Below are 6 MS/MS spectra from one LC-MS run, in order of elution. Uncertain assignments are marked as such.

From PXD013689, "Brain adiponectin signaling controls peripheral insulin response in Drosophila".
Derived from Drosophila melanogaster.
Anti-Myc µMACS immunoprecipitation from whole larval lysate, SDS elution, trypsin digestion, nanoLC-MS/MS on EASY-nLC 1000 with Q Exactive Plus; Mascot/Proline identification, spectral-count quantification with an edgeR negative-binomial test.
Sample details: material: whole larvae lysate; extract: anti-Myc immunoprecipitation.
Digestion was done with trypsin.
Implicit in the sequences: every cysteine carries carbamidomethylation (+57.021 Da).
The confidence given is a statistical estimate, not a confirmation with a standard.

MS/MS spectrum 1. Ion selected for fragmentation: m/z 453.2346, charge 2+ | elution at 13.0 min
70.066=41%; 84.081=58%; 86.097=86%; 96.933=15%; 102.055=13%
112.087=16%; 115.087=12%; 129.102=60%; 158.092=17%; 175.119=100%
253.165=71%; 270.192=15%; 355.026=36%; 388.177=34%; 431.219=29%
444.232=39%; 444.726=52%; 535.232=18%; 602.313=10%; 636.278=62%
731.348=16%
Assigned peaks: Imm-L/I at 86.097 | Imm-E at 102.055 | Imm-R-NH3 at 112.087 | y1-NH3 at 158.092 | y1 at 175.119 | b2-NH3 at 253.165 | b2 at 270.192 | y6-NH3++ at 388.177 | prec-H2O++ at 444.232 | prec-NH3++ at 444.726 | y4 at 535.232 | b5 at 602.313 | y5 at 636.278 | b6 at 731.348
First choice: LRTACER, moderate, 80%

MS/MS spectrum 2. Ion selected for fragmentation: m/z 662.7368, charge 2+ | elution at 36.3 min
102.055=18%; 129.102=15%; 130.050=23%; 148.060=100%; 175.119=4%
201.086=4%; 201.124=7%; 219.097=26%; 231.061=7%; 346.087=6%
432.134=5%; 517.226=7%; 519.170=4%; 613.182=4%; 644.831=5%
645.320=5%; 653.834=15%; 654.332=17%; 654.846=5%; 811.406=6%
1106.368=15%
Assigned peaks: Imm-E at 102.055 | y1-H2O at 130.050 | y1 at 148.060 | y2-H2O at 201.086 | b2 at 201.124 | y2 at 219.097 | int(DD) at 231.061 | int(DDD) at 346.087 | int(SNDD) at 432.134 | b5 at 517.226 | b10 at 1106.368
First choice: ISSNDDEDDDAE, strong, 85%
Chemical formula: C49H73N13O30 | Mass error: +0.3 ppm | Organism: Drosophila melanogaster

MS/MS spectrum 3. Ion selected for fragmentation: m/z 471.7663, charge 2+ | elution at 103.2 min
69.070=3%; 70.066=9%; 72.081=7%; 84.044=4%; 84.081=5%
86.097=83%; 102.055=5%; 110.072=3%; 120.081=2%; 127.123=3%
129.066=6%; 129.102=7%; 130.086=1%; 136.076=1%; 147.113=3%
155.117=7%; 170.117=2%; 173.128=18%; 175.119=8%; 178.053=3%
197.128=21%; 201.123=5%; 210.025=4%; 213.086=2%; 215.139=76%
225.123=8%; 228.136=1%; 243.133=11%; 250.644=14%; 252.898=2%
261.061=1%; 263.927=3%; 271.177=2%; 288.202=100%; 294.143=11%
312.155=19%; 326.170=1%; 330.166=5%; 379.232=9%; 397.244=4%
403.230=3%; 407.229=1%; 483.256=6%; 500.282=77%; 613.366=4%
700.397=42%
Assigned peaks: Imm-P at 70.066 | Imm-E-H2O at 84.044 | Imm-L/I at 86.097 | a1 at 102.055 | int(IS-CO) at 173.128 | y1 at 175.119 | int(IS) at 201.123 | int(PD) at 213.086 | a2 at 215.139 | b2-H2O at 225.123 | b2 at 243.133 | y4++ at 250.644 | y2-NH3 at 271.177 | y2 at 288.202 | b3-H2O at 312.155 | int(IPD) at 326.170 | b3 at 330.166 | y3 at 403.230 | y4-NH3 at 483.256 | y4 at 500.282 | y5 at 613.366 | y6 at 700.397
First choice: EISIPDLR, strong, 90%
Chemical formula: C41H71N11O14 | Mass error: -0.2 ppm | Organism: Drosophila melanogaster

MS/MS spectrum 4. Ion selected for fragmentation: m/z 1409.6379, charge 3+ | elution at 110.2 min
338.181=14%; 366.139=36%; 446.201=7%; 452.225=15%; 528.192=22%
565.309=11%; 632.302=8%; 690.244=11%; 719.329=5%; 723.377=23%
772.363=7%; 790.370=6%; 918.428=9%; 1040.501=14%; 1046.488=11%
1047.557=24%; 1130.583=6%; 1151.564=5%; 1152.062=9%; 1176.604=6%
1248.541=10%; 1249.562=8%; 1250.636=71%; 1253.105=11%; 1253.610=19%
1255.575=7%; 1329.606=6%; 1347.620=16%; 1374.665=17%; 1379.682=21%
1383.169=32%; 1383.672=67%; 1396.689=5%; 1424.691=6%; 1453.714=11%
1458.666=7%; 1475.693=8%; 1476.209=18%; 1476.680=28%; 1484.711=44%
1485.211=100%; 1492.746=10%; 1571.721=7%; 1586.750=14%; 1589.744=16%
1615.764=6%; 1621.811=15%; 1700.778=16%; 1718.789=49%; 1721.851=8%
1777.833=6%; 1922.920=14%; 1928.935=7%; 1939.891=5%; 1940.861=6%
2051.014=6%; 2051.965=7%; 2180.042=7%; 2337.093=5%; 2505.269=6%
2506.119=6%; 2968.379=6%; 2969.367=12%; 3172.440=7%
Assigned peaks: none made
First choice: unidentified

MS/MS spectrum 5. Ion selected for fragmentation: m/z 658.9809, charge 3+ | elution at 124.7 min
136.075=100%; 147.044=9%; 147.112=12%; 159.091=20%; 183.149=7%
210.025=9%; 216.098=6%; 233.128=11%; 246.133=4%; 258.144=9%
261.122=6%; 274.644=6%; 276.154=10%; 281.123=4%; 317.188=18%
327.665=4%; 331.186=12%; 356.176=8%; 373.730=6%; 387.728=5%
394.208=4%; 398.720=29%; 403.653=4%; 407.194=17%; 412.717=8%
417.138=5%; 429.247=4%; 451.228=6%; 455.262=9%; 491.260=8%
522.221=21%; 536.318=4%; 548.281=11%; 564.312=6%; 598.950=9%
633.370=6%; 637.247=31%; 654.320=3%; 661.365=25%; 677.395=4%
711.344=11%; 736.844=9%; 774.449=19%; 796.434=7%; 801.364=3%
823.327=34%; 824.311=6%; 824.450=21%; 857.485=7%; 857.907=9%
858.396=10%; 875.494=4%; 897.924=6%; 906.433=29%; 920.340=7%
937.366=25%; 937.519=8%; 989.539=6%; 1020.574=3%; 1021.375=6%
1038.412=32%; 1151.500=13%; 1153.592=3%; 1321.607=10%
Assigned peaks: none made
First choice: unidentified

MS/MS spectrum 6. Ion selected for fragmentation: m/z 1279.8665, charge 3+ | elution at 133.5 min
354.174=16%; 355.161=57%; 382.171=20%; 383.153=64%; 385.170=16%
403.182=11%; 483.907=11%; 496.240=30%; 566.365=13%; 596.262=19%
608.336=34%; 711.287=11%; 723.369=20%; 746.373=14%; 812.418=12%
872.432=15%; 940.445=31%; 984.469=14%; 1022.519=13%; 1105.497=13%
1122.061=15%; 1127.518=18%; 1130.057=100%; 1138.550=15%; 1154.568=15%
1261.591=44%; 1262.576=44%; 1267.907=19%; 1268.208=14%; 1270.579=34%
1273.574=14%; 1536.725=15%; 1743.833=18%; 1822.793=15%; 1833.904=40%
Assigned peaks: none made
First choice: no peptide assigned